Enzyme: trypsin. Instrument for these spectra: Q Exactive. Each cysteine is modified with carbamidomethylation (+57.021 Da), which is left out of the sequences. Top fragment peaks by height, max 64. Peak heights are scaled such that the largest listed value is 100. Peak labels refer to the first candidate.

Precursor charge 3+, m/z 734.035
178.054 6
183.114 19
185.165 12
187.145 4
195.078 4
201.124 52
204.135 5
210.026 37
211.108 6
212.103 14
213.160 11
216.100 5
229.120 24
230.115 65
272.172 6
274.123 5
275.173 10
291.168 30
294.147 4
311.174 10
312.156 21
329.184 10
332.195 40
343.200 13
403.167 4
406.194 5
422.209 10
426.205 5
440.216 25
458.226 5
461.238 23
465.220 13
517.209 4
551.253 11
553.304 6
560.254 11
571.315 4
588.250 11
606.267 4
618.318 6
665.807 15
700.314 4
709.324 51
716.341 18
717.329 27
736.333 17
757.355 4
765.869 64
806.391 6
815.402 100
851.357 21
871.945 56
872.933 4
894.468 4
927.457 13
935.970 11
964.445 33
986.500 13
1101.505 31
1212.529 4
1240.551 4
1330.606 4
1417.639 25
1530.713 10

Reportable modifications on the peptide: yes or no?
No.

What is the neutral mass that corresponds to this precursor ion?
2199.083 Da, where the mass equals 3 times (m/z − 1.00728).

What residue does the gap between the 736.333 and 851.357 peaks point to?
Measured gap 115.024 versus residue mass 115.027: a match to aspartate (D).

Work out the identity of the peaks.
815.402: y15++, 230.115: int(TQ), 765.869: y14++, 871.945: y16++, 201.124: a2, 709.324: y13++, 964.445: y9, 1101.505: y10, 291.168: y3, 1417.639: y13, 440.216: b4-H2O, 229.120: b2, 312.156: b3-H2O, 851.357: y8, 736.333: y7, 665.807: y12++, 212.103: int(TQ-H2O), 986.500: y18++, 343.200: int(TQI), 927.457: y17-NH3++, 185.165: int(IV-CO), 213.160: int(IV), 935.970: y17++, 551.253: y10++, 1530.713: y14, 329.184: int(VTQ), 311.174: int(VTQ-H2O), 806.391: y15-H2O++, 211.108: b2-H2O, 553.304: b5-H2O, 204.135: y2, 406.194: y4, 458.226: b4, 1212.529: y11-NH3, 571.315: b5, 1330.606: y12, 757.355: y14-NH3++, 700.314: y13-H2O++

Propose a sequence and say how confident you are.
EVTQIVLSTQHLDGSWDSGK (secure, 99%)